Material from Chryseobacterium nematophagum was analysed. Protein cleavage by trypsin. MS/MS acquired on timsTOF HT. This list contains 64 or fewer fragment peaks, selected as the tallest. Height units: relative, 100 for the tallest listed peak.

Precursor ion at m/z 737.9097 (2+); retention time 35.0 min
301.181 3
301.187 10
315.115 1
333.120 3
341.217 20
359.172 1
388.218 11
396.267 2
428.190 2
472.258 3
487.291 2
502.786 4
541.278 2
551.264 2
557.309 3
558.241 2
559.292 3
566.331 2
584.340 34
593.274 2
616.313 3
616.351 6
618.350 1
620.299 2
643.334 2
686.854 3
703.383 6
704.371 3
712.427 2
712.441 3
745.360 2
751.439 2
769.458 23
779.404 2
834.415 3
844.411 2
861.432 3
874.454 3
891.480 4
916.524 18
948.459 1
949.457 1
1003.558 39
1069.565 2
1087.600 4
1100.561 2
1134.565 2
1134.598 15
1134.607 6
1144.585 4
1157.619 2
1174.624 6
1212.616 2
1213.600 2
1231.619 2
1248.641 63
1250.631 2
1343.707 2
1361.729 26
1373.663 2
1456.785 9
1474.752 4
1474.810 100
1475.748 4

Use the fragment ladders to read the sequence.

Precursor m/z 737.9097, charge 2+, neutral mass 1473.805 Da.

y series, C-terminal end first, starting from the mass of water plus a proton (19.018):
y 301.187: +282.169 = a stretch of undetermined residues
y 388.218: +87.031 = S
y 487.291: +99.073 = V
y 584.340: +97.049 = P
y 712.441: +128.101 = K
y 769.458: +57.017 = G
y 916.524: +147.066 = F
y 1003.558: +87.034 = S
y 1134.598: +131.040 = M
y 1248.641: +114.043 = N
y 1361.729: +113.088 = L/I
What remains between the final y ion and the whole peptide (MH+)? 113.08 = L/I

Reading the b ions from the N-terminus, with a proton (1.007) as the start:
b 341.217: +340.210 = a stretch of undetermined residues
b 472.258: +131.041 = M
b 559.292: +87.034 = S
b 891.480: +332.188 = a stretch of undetermined residues
b 1087.600: +196.120 = a gap that fits P + V (order open)
b 1174.624: +87.024 = S
The gap from the last b ion to the whole peptide (MH+, less water) is 282.18, which corresponds to a stretch of undetermined residues

Combined: LLNMSFGKPVS(282.169 Da). These steps give only the mass of each gap. L = Leu or Ile.

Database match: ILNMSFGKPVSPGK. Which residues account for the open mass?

The gap of 282.169 is PGK, calculated 282.169.
The whole peptide comes to 1473.801 Da, against 1473.805 measured.

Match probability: 0.99
Fragment assignments: y3 = 301.187, b3 = 341.217, y4 = 388.218, b4 = 472.258, y5 = 487.291, b5-H2O = 541.278, b5 = 559.292, y6-H2O = 566.331, y6 = 584.340, y12-NH3 2+ = 616.313, y7 = 712.441, b7-H2O = 745.360, y8-H2O = 751.439, y8 = 769.458, b8-NH3 = 874.454, b8 = 891.480, y9 = 916.524, y10 = 1003.558, b10 = 1087.600, y11 = 1134.598, b11-NH3 = 1157.619, b11 = 1174.624, y12-NH3 = 1231.619, y12 = 1248.641, y13-H2O = 1343.707, y13 = 1361.729, parent = 1474.810